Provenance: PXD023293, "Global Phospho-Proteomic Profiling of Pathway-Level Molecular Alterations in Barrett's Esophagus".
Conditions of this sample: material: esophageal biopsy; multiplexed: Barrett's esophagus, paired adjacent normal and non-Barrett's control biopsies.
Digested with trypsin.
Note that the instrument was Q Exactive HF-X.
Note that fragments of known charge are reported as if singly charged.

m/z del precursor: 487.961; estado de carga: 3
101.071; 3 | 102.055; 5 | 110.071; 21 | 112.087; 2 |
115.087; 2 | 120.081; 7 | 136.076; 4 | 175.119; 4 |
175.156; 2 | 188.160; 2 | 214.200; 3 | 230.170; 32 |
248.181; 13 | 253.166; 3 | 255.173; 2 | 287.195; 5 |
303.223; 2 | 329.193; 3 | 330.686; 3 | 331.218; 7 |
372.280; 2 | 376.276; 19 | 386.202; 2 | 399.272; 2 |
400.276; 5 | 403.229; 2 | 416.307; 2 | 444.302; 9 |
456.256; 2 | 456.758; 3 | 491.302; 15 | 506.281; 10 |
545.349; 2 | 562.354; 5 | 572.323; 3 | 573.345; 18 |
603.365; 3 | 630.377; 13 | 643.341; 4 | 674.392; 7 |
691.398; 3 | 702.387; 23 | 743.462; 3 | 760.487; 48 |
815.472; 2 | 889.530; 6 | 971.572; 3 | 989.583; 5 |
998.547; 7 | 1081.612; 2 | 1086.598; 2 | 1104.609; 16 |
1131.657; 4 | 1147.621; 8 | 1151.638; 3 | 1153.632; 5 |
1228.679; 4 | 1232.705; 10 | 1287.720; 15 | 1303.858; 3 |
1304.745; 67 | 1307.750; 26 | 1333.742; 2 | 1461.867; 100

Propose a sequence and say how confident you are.
* [TMT6plex]-TIEELRDK[TMT6plex], 0.99

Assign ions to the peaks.
- 102.055: immonium E
- 112.087: immonium R-NH3
- 230.170: cleaved tag
- 303.223: a(1)
- 331.218: b(1)
- 376.276: y(1)
- 416.307: a(2)
- 444.302: b(2)
- 491.302: y(2)
- 545.349: a(3)
- 573.345: b(3)
- 630.377: y(3)-NH3
- 674.392: a(4)
- 702.387: b(4)
- 743.462: y(4)-NH3
- 760.487: y(4)
- 815.472: b(5)
- 889.530: y(5)
- 971.572: b(6)
- 1086.598: b(7)
- 1131.657: y(7)
- 1461.867: prec

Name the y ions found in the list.
y1, y2, y4, y5 and y7.